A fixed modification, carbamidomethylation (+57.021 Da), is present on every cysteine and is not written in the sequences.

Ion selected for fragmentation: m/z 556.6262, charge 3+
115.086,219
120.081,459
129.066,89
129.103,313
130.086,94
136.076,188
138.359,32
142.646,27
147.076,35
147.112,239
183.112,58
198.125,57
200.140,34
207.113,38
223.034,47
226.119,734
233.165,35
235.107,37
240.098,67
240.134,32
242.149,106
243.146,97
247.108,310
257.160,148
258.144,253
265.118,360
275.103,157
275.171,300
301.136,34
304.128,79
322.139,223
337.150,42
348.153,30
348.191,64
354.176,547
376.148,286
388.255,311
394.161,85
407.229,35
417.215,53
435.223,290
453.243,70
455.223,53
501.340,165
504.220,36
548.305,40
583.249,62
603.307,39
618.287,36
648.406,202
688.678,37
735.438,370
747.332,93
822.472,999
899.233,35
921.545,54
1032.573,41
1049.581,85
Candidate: EYTPQQVSSFILQK
Certainty: confident
Modified residues: none
Error: +0.1 ppm
Protein match: Chaperone protein DnaK (dnaK, A0A060HMF2)
Organism: Nitrososphaera viennensis
Observed mass: 1666.857 Da
Residues whose order the peaks leave open: E1-T3, P4-Q6
Peak assignments:
120.081	immonium F
129.103	y1-H2O
130.086	y1-NH3
136.076	immonium Y
147.112	y1
198.125	PQ-CO internal
207.113	SF-CO internal
226.119	PQ internal
235.107	SF internal
242.149	LQ internal
257.160	y2-H2O
258.144	y2-NH3
265.118	a2
275.103	b2-H2O
275.171	y2
304.128	SSF-H2O internal
322.139	SSF internal
348.191	SFI internal
354.176	PQQ internal
376.148	b3-H2O
388.255	y3
394.161	b3
435.223	SSFI internal
453.243	PQQV internal
455.223	TPQQ internal
501.340	y4
648.406	y5
735.438	y6
747.332	b6
822.472	y7
921.545	y8
1032.573	y9-NH3

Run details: The sample originates from Nitrososphaera viennensis EN76. Sample details: strain: EN76; material: cells; treatment: copper limitation (TETA chelator); time: 13 days; extract: TRIzol protein extract. Protein cleavage by trypsin. Instrument: Q Exactive Plus. Multiply charged fragments may be listed at their singly charged m/z, since the data were charge-deconvoluted.